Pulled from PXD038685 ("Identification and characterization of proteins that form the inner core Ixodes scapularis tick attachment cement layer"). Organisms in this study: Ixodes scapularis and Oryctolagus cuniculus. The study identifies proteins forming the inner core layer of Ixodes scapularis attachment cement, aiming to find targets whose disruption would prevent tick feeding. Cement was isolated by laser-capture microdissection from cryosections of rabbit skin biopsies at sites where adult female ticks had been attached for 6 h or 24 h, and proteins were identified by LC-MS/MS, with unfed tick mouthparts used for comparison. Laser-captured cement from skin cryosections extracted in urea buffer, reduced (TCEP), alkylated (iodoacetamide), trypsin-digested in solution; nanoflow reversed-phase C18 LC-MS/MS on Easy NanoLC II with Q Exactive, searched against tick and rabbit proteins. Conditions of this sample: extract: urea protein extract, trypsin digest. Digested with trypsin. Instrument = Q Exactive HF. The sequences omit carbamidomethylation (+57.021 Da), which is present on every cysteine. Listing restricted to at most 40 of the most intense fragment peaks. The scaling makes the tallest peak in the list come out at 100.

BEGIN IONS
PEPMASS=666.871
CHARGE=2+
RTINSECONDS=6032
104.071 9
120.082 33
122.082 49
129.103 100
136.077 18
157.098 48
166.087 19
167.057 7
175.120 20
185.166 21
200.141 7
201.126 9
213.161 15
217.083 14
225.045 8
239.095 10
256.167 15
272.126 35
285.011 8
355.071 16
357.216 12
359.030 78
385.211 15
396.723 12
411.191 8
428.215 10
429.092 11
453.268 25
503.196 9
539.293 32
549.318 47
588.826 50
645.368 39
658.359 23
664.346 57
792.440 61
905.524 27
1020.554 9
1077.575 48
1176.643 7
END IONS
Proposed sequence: [+43.0058]-IVGDIKDFQVR
Match confidence: 85%
Other possibilities: something unlisted (prob. 15%)
Formula: C59H97N17O18 | Monoisotopic mass: 1331.7197 Da | Explained intensity: 66% | Cleavages seen: 8 of 10 | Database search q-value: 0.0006
Annotated peaks:
* 120.082 = imm(F)
* 129.103 = a1+
* 157.098 = b1+
* 175.120 = y1+
* 256.167 = b2+
* 272.126 = internal-VGD
* 357.216 = internal-DIK
* 385.211 = internal-VGDI
* 396.723 = y6++
* 428.215 = b4+
* 453.268 = y7++
* 539.293 = y9++
* 549.318 = y4+
* 588.826 = y10++
* 658.359 = prec-NH3++
* 664.346 = y5+
* 792.440 = y6+
* 905.524 = y7+
* 1020.554 = y8+
* 1077.575 = y9+
* 1176.643 = y10+